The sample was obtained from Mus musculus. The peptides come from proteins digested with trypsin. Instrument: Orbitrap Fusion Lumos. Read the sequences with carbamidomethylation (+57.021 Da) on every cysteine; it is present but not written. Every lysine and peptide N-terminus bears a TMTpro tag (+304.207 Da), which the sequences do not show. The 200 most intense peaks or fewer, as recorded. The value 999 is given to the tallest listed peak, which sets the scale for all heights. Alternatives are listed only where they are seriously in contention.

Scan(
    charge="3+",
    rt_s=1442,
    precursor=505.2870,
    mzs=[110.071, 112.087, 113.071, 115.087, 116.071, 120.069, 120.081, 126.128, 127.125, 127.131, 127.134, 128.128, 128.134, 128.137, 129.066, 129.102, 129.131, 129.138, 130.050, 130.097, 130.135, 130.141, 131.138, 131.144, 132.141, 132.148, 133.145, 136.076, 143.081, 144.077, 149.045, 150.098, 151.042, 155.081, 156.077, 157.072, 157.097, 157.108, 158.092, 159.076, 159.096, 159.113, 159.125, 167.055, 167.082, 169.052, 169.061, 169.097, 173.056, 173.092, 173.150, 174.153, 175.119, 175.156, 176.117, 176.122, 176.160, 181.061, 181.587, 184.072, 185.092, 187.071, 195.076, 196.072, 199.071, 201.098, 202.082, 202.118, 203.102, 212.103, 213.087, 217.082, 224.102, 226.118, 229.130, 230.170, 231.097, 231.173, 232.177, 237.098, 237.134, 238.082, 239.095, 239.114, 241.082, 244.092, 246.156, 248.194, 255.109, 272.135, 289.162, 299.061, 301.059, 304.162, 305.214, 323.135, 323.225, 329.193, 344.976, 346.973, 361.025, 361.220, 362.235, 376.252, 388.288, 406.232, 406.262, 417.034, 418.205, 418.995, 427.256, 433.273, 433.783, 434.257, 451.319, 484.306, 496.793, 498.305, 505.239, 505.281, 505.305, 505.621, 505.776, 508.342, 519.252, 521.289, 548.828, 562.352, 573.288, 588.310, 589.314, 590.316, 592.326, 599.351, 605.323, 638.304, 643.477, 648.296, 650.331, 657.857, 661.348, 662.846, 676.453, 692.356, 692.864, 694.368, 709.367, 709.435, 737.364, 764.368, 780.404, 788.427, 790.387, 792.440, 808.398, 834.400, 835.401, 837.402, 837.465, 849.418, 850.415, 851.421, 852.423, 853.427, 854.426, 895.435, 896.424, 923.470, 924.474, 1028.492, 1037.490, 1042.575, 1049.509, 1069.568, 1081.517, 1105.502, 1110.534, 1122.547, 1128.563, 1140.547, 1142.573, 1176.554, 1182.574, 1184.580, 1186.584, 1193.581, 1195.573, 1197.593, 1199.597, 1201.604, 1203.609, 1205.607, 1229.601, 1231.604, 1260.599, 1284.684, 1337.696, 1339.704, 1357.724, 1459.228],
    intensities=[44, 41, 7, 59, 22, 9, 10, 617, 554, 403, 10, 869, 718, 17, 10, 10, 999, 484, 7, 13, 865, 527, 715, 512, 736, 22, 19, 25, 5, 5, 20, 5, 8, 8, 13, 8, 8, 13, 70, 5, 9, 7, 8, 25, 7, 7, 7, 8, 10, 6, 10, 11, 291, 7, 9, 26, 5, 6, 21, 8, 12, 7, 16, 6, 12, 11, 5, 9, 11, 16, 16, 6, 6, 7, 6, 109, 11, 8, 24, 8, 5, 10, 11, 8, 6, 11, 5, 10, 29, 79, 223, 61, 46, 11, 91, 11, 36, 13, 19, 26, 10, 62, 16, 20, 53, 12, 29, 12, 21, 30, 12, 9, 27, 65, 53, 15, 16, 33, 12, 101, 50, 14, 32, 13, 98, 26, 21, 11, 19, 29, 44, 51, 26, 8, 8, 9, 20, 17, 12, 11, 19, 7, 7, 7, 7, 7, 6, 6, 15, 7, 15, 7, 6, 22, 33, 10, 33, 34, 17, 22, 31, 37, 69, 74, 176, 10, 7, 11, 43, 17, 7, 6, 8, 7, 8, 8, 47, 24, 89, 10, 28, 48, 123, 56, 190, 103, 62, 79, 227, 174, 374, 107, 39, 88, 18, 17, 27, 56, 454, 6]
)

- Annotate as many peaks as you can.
  y1 +R at 175.119, y2 +N at 289.162, y3 +E at 418.205, y4 +T at 519.252, y5 +E at 648.296, b1 +E at 434.257, b2++ +K at 433.783, b3++ +E at 498.305, b4++ +T at 548.828, y1-H2O at 157.108, y1-NH3 at 158.092, y2-NH3 at 272.135, a1 at 406.262, immonium R-NH3 at 112.087, tag ion at 305.214, reporter at 126.128, reporter at 127.125, reporter at 127.131, reporter at 127.134, reporter at 128.128, reporter at 128.134, reporter at 128.137, reporter at 129.131, reporter at 129.138, reporter at 130.135, reporter at 130.141, reporter at 131.138, reporter at 131.144, reporter at 132.141, reporter at 132.148, reporter at 133.145, y1-NH3 iso1 at 159.096, y1 iso1 at 176.122

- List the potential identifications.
    EKETENR, probability 99%

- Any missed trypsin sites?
  Number missed: 1, directly after K2.

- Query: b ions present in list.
  b1, b2, b3 and b4.

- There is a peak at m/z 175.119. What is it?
  m/z 175.119 corresponds to y1, i.e. the last residue (R), charge 1+.

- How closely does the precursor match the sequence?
  The computed m/z is 505.2870; the error is therefore -0.1 ppm.